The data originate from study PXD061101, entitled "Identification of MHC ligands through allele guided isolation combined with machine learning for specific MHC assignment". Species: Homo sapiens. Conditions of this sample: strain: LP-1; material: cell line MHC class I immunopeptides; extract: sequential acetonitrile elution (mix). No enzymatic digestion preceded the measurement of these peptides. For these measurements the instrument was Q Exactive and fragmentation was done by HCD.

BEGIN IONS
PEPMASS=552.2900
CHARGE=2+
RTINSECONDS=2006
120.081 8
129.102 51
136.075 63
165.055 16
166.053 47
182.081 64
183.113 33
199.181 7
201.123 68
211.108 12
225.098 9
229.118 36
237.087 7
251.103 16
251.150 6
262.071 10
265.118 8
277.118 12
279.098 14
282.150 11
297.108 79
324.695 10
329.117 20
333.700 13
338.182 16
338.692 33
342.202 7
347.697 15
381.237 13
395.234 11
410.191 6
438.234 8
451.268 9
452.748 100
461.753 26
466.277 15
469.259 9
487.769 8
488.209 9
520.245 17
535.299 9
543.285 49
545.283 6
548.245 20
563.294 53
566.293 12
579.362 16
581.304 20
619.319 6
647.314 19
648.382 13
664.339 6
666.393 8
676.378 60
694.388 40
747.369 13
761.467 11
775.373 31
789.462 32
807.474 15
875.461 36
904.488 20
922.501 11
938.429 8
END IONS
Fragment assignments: 136.075 is imm. Y; 182.081 is y1; 201.123 is a2; 211.108 is b2-H2O; 225.098 is internal SH; 229.118 is b2; 251.150 is internal HL; 279.098 is y2-H2O; 282.150 is b5-H2O(2+); 297.108 is y2; 338.182 is internal SHL; 338.692 is b6-H2O(2+); 342.202 is internal LLD; 347.697 is b6(2+); 395.234 is b7-H2O(2+); 410.191 is y3; 438.234 is y7(2+); 451.268 is internal SHLL; 452.748 is b8-H2O(2+); 461.753 is b8(2+); 466.277 is internal KSHL; 487.769 is y8(2+); 543.285 is precursor-H2O(2+); 563.294 is b5-H2O; 581.304 is b5; 666.393 is a6; 676.378 is b6-H2O; 694.388 is b6; 747.369 is y6; 789.462 is b7-H2O; 807.474 is b7; 875.461 is y7; 904.488 is b8-H2O; 922.501 is b8
Peptide matches: {"EVKSHLLDY": 0.99}
Formula: C50H78N12O16; Error: -0.4 ppm; Protein: Pachytene checkpoint protein 2 homolog (TRIP13, Q15645); Neutral mass: 1102.565 Da; Order not fixed by the main ion series: S4-H5